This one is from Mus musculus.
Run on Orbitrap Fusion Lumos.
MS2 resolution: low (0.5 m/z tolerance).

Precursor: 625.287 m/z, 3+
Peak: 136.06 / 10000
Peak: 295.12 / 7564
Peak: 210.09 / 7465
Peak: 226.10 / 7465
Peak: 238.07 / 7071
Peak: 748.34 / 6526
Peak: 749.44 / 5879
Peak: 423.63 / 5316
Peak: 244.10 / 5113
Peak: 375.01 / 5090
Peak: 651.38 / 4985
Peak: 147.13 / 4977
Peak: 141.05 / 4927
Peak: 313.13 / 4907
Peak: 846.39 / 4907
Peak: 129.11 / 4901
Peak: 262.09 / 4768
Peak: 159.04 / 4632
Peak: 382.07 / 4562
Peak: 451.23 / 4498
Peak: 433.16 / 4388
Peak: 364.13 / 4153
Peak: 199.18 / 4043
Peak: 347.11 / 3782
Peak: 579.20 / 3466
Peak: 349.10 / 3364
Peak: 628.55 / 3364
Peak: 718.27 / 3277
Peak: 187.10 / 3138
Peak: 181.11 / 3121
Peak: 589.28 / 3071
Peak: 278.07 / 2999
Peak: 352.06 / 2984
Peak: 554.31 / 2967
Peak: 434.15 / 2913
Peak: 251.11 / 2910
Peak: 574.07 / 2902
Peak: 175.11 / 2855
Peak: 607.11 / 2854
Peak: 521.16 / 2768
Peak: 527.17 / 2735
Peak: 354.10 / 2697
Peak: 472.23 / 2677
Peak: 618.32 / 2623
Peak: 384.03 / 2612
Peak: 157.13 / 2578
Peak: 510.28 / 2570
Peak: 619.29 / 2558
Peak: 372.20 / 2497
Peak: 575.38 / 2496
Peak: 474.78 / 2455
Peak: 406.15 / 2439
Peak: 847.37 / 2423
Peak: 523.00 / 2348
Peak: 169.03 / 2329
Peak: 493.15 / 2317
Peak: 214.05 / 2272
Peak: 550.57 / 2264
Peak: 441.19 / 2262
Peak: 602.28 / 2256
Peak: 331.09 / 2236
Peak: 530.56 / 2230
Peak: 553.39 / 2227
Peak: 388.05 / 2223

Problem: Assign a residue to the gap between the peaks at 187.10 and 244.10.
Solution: That is a gap of 57.00, so it matches glycine (G) (residue mass 57.02).

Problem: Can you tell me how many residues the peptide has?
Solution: A total of 17 residues.

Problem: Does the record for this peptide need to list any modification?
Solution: Yes, this peptide carries phosphorylation on T6 and phosphorylation on S14.

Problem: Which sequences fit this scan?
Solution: GEGPPT[Phospho]PPSQPPLS[Phospho]PKK (very strong)

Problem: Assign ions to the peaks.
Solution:
ion	m/z
y1	147.13
y3	372.20
y7	846.39
y11(2+)	628.55
b2	187.10
b3	244.10
y1-18	129.11
y4-98	441.19
y6-98	651.38
b2-18	169.03
b7-98	618.32
a2	159.04
b6-98 or y4-18	521.16
y5-98 or b11-18(2+)	554.31
y7 iso1	847.37

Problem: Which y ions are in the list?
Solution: y1, y3, y7 and y11.